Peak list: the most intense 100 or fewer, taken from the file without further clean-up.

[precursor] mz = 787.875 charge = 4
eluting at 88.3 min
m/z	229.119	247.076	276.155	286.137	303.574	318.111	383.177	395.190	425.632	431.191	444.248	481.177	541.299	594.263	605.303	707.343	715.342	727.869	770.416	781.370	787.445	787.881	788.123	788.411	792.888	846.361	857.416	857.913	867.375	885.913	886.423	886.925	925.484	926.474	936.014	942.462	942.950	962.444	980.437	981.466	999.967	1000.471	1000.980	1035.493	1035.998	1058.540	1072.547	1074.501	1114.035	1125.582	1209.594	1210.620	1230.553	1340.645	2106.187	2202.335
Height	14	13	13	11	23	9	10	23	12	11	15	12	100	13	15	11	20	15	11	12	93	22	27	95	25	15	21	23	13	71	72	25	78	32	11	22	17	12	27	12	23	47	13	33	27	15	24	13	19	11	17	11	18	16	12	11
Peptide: ALIDMYSEGVADLGEMIMHFPLC[+71.0371]PPAEK (near certain)
Theoretical neutral mass: 3147.4789 Da
Intensity explained: 51%
Annotated peaks: y2 276.155 | y4 444.248 | y5 541.299 | y6 715.342 | y8 925.484 | y9 1072.547 | y10 1209.594 | y10++ 605.303 | y11 1340.645 | y13++ 792.888 | y14++ 857.416 | y15++ 885.913 | y16++ 942.462 | y17++ 999.967 | y18++ 1035.493 | b6 707.343 | b9 980.437 | int ID 229.119 | int DM 247.076 | int EGV 286.137 | int GEM 318.111 | int PPAE 395.190 | y14++ M+1 857.913 | y17++ M+1 1000.471 | y17++ M+2 1000.980 | y18++ M+1 1035.998

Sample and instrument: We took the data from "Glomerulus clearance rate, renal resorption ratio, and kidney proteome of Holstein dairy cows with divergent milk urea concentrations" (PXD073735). organism=Bos taurus. The proteins underwent trypsin digestion. Instrument used: Q Exactive HF.